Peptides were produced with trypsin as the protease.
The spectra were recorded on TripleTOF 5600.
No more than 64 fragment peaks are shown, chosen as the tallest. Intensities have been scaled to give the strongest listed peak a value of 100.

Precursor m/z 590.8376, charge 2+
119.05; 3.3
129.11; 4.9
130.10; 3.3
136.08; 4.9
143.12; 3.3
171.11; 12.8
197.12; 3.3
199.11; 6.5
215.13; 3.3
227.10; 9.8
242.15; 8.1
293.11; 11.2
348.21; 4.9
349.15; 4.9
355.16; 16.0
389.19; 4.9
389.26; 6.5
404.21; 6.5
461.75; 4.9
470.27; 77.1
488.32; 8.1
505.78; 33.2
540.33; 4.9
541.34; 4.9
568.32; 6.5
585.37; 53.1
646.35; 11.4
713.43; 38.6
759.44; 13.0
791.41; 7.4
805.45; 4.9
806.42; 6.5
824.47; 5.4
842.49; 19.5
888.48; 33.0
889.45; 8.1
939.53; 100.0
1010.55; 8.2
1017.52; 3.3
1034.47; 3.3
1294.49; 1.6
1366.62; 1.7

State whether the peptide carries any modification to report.
Negative.

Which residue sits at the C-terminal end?
Arginine, written R.

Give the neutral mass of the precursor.
It is 1179.661 Da, since (m/z − 1.00728) × 2 gives that value.

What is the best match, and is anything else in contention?
1) GLAPEQPVTLR (confidence 0.99)

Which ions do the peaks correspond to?
939.53 [y8], 470.27 [y8^2+], 585.37 [y5], 713.43 [y6], 505.78 [y9^2+], 842.49 [y7], 355.16 [int PEQ], 171.11 [b2], 227.10 [int PE], 1010.55 [y9], 242.15 [b3], 488.32 [y4], 199.11 [int PE-CO], 389.26 [y3], 824.47 [y7-H2O], 348.21 [y6-H2O^2+], 461.75 [y8-NH3^2+], 143.12 [a2]

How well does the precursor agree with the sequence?
Calculated m/z 590.8379 implies an error of -0.4 ppm.

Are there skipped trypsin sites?
None present.

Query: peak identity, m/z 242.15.
What appears at m/z 242.15 is b3, namely the first 3 residues (GLA), charge 1+.